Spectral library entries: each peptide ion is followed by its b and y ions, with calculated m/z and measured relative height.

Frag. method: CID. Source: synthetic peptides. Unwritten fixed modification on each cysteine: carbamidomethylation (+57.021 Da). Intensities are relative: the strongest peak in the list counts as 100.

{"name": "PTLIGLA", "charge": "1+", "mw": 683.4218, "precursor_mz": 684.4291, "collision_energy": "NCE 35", "mz": [199.1077, 312.1918, 373.2445, 425.2758, 482.2973, 486.3286, 587.3763, 595.3813], "intensity": [1, 11, 5, 21, 25, 5, 1, 100], "label": ["b2", "b3", "y4", "b4", "b5", "y5", "y6", "b6"]}